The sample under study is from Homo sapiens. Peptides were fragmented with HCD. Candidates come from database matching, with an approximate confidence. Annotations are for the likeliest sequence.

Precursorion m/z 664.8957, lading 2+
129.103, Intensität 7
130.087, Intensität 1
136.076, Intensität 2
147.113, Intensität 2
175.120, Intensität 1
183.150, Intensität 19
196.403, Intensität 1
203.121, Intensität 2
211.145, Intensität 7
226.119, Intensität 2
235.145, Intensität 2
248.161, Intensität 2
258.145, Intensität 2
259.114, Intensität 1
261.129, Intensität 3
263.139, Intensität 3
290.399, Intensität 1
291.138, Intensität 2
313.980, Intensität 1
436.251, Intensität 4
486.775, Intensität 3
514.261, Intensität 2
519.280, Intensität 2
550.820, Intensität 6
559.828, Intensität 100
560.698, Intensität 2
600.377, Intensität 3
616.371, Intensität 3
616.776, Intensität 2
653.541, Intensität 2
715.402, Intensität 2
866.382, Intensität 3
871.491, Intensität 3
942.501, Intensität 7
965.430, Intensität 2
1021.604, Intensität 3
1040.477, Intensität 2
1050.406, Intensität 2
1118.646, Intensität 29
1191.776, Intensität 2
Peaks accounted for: y_1-H2O (129.103), y_1-NH3 (130.087), y_1 (147.113), a_2 (183.150), b_2 (211.145), y_2 (248.161), y_9-H2O++ (550.820), y_9++ (559.828), y_10++ (616.371), y_8 (1021.604), y_9 (1118.646)
Putative IDs:
1. PIPRAKFRN[Deamidated]TK - high
Precursor error: +3.3 ppm; Explained intensity: 73%; Precursor neutral mass: 1327.777 Da